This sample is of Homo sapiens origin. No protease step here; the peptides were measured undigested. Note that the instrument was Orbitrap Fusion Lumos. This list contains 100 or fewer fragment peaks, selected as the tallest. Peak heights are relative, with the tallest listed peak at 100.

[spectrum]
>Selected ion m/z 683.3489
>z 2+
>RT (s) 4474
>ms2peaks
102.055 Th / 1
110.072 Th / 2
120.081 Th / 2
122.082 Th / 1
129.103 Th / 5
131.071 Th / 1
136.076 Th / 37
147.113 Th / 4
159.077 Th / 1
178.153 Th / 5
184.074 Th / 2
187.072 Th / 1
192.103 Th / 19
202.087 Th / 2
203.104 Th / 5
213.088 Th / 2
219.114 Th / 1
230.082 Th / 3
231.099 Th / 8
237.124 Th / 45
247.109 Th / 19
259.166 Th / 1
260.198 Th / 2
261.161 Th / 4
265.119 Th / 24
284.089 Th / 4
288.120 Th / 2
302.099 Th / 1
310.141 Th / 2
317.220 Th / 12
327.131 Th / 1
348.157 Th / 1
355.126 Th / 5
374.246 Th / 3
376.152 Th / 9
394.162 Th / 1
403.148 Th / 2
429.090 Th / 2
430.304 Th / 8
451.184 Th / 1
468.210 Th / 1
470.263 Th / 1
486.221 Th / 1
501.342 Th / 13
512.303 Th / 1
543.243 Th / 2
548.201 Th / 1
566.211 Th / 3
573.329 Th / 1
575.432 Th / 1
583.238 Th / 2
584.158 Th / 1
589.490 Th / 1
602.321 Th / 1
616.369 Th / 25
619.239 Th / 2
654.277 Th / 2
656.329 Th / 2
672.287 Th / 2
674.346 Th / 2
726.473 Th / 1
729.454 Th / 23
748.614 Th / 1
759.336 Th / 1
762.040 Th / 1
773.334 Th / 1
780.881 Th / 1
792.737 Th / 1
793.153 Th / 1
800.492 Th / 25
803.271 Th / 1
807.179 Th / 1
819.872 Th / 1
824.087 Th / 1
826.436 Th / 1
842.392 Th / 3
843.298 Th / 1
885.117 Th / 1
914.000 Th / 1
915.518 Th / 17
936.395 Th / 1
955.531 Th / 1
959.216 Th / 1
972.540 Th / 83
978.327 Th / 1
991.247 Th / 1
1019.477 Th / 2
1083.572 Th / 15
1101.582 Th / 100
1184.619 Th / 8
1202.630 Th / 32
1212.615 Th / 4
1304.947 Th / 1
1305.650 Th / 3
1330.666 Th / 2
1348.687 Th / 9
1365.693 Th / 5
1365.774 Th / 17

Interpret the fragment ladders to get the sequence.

Since the precursor at m/z 683.3489 has charge 2+, its neutral mass is 1364.683 Da.

y series, read from the C-terminus, beginning at water plus a proton (19.018):
y1 147.113: +128.095 = K
y2 260.198: +113.085 = L/I
y3 317.220: +57.022 = G
y4 430.304: +113.084 = L/I
y5 501.342: +71.038 = A
y6 616.369: +115.027 = D
y7 729.454: +113.085 = L/I
y8 800.492: +71.038 = A
y9 915.518: +115.026 = D
y10 972.540: +57.022 = G
y11 1101.582: +129.042 = E
y12 1202.630: +101.048 = T
Delta (MH+ - last y): 163.06 = Y

b-ion series, N-terminus onward, starting at 1.007 (a proton):
b2 265.119: +264.112 = a gap consistent with T + Y
b3 394.162: +129.043 = E
b4 451.184: +57.022 = G
b5 566.211: +115.027 = D
b? 936.395: +370.184 = an unread stretch

The matched sequence, YTEGDALDALGLK, has a theoretical mass of 1364.682 Da. Telling L from I takes more than these masses.

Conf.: 99%
Interpreted peaks: 102.055 (immonium E), 129.103 (y1-H2O), 136.076 (immonium Y), 147.113 (y1), 159.077 (int(EG-CO)), 187.072 (int(EG)), 203.104 (int(TE-CO)), 213.088 (int(TE-H2O)), 231.099 (int(TE)), 237.124 (a2), 247.109 (b2-H2O), 260.198 (y2), 265.119 (b2), 284.089 (int(EGD-H2O)), 288.120 (int(TEG)), 302.099 (int(EGD)), 317.220 (y3), 376.152 (b3-H2O), 394.162 (b3), 403.148 (int(TEGD)), 430.304 (y4), 451.184 (b4), 501.342 (y5), 548.201 (b5-H2O), 566.211 (b5), 616.369 (y6), 619.239 (b6-H2O), 674.346 (p-H2O++), 729.454 (y7), 800.492 (y8), 915.518 (y9), 936.395 (b9), 972.540 (y10), 1083.572 (y11-H2O), 1101.582 (y11), 1184.619 (y12-H2O), 1202.630 (y12), 1365.693 (p)